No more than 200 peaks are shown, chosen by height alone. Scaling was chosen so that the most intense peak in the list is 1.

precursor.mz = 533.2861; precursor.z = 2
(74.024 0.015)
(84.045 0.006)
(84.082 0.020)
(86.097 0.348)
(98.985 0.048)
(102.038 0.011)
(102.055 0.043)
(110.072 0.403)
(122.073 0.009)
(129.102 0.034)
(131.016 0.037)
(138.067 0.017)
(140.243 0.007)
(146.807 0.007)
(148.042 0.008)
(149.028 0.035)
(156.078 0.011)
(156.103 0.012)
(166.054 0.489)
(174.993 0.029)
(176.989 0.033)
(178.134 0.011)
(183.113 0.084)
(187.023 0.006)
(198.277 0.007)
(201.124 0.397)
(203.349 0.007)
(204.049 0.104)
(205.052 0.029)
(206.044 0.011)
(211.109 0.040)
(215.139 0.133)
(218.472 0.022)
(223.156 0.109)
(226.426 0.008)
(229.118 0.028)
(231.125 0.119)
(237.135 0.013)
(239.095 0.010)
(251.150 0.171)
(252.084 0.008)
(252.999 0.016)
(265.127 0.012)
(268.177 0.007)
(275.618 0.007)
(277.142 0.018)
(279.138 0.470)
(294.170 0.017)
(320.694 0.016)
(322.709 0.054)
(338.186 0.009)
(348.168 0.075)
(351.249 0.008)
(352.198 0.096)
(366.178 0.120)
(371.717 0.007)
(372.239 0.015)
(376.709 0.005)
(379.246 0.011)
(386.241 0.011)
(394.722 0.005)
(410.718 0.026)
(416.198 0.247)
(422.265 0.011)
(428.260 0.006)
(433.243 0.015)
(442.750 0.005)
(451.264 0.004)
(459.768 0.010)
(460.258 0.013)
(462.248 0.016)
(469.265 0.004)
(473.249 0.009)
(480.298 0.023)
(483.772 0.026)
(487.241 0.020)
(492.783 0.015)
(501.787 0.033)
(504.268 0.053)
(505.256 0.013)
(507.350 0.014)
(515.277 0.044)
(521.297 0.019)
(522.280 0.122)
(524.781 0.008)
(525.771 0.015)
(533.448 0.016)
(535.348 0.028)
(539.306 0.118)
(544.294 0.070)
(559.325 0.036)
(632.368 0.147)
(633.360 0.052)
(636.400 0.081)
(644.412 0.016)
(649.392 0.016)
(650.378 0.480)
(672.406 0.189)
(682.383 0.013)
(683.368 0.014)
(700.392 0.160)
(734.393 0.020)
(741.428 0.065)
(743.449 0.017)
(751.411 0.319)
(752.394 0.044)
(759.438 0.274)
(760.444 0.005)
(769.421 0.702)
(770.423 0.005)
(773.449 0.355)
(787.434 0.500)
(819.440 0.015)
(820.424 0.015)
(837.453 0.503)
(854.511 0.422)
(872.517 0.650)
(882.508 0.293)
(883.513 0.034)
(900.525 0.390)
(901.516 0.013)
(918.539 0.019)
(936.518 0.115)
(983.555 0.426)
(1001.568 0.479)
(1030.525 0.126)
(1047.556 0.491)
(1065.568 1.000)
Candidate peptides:
* EVHRKHIM[Oxidation]: 99%
Molecular formula: C45H76N16O12S
Calculated monoisotopic mass: 1064.5549 Da
Precursor error: +2.5 ppm
Share of listed intensity explained: 62%
Cleavages seen: 7 of 7
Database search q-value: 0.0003
Species: Homo sapiens
Order not fixed by the main ion series: none
Assignments: 166.054: y1; 279.138: y2; 416.198: y3; 544.294: y4; 700.392: y5; 837.453: y6; 936.518: y7; 229.118: b2; 366.178: b3; 522.280: b4; 650.378: b5; 787.434: b6; 900.525: b7; 148.042: y1-H2O; 215.139: y2-CH4SO; 352.198: y3-CH4SO; 636.400: y5-CH4SO; 683.368: y5-NH3; 820.424: y6-NH3; 410.718: y6-NH3++; 211.109: b2-H2O; 348.168: b3-H2O; 504.268: b4-H2O; 505.256: b4-NH3; 632.368: b5-H2O; 769.421: b6-H2O; 882.508: b7-H2O; 102.055: a1; 201.124: a2; 338.186: a3; 759.438: a6; 1065.568: precursor; 223.156: int(HI-CO); 237.135: int(VH); 251.150: int(HI); 294.170: int(HR); 379.246: int(KHI); 422.265: int(HRK); 535.348: int(RKHI); 559.325: int(HRKH); 84.045: imm(E-H2O); 84.082: imm(K-NH3); 86.097: imm(L/I); 110.072: imm(H); 760.444: a6 isotope; 770.423: b6-H2O isotope; 883.513: b7-H2O isotope

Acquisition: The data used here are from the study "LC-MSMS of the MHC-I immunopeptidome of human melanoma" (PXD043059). Sample from Homo sapiens. Sample conditions: extract: MHC class I immunoprecipitated peptides. There was no protease digestion in this experiment. Tandem mass spectra were obtained on orbitrap.